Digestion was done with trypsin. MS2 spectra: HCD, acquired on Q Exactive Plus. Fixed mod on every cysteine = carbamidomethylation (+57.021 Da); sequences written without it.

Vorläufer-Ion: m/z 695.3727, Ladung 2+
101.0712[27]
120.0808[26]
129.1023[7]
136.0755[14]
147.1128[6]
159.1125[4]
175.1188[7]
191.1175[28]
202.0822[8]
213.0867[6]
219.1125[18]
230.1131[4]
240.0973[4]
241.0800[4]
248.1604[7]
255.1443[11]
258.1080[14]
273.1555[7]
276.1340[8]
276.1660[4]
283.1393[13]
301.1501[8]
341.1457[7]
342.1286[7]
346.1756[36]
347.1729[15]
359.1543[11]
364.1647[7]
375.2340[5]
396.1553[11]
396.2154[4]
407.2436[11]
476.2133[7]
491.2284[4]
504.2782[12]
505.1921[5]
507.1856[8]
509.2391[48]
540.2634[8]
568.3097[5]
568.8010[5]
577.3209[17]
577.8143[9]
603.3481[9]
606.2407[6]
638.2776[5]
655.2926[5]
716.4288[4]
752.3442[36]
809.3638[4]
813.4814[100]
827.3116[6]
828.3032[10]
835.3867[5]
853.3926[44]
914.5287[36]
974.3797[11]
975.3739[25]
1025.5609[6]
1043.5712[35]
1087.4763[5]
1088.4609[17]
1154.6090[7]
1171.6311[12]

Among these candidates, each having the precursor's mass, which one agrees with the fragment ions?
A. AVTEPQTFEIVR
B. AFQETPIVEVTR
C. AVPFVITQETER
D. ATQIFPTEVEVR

Answer: B, AFQETPIVEVTR. Matched b and y ions per candidate: 1 for A, 14 for B, 1 for C and 2 for D.

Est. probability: 99%
Assigned peaks:
mz,ion
175.1188,y1
276.1660,y2
375.2340,y3
504.2782,y4
603.3481,y5
716.4288,y6
813.4814,y7
407.2436,y7(2+)
914.5287,y8
1043.5712,y9
1171.6311,y10
219.1125,b2
347.1729,b3
476.2133,b4
1025.5609,y9-H2O
1154.6090,y10-NH3
191.1175,a2
230.1131,int. QE-CO
240.0973,int. QE-H2O
258.1080,int. QE
276.1340,int. FQ
341.1457,int. QET-H2O
359.1543,int. QET
101.0712,imm Q
120.0808,imm F